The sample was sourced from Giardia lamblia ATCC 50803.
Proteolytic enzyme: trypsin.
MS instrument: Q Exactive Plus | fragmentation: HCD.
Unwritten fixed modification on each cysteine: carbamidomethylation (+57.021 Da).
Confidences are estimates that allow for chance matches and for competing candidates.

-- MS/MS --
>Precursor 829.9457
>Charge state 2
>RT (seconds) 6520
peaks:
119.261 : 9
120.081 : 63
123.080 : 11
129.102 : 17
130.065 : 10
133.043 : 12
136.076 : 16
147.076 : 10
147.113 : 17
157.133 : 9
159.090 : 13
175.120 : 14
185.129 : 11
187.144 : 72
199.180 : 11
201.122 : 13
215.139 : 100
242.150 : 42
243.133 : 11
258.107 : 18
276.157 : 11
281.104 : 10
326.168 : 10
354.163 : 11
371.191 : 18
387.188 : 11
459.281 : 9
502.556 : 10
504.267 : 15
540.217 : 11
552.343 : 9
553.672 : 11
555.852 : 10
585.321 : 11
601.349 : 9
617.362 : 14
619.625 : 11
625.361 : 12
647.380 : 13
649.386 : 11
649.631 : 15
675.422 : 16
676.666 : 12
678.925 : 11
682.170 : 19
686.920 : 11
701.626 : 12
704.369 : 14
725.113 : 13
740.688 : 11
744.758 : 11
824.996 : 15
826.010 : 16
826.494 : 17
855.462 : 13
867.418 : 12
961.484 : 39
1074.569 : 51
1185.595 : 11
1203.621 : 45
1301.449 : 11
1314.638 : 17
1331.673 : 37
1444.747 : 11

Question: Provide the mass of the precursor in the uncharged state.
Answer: It is 1657.877 Da, since (m/z − 1.00728) × 2 gives that value.

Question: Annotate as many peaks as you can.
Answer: {"147.113": "y1", "276.157": "y2", "504.267": "y4", "617.362": "y5", "704.369": "y6", "961.484": "y8", "1074.569": "y9", "1203.621": "y10", "1331.673": "y11", "1444.747": "y12", "215.139": "b2", "585.321": "b5", "129.102": "y1-18", "387.188": "y3-18", "1185.595": "y10-18", "1314.638": "y11-17", "187.144": "a2", "201.122": "internal-SL", "242.150": "internal-IQ", "243.133": "internal-EL", "258.107": "internal-QE", "371.191": "internal-IQE"}

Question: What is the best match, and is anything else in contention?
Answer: {"TLIQELEQSLVEEK": "confident"}

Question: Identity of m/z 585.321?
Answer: The peak at m/z 585.321 is the ion b5, which here means the first 5 residues (TLIQE), charge 1+.

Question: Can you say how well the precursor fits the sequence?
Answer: A theoretical m/z of 829.9460 puts the error at -0.4 ppm.

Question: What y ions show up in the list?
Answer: y1, y2, y4, y5, y6, y8, y9, y10, y11 and y12.

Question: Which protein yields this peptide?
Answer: Coiled-coil protein (GL50803_0016199, A8BQF9, Giardia intestinalis), residues 453 to 466.